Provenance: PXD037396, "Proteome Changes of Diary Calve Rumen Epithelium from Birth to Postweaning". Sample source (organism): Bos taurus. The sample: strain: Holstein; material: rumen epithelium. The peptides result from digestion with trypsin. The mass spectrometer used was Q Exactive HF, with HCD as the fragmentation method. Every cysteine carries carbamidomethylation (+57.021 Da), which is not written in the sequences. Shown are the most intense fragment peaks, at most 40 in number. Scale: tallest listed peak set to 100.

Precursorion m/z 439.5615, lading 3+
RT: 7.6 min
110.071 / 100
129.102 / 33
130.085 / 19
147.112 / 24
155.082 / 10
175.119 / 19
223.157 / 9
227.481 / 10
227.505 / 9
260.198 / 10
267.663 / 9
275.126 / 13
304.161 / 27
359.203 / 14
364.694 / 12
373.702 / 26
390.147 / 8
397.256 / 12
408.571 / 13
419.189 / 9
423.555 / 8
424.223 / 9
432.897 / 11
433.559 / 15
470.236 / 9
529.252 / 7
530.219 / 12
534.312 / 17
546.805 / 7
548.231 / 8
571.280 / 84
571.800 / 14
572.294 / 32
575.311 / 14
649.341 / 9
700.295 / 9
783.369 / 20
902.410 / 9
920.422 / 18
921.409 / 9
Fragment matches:
147.112 y1+ +K
260.198 y2+ +L
397.256 y3+ +H
534.312 y4+ +H
267.663 y4++
649.341 y5+ +D
373.702 y6++ +P
359.203 b3+ +TTR
571.280 b5+ +PD
783.369 b7+ +PD
920.422 b8+ +H
529.252 b9++ +H
129.102 y1-H2O+
130.085 y1-NH3+
364.694 y6-H2O++
902.410 b8-H2O+
433.559 precursor-H2O+++
275.126 internal HH
470.236 internal TRPD
110.071 immonium H
Proposed sequence: TTRPDPDHHLK (confidence 99%)
PTMs: none; Precursor error: -0.5 ppm; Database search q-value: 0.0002; Residues whose order the peaks leave open: T1-R3, P4-D5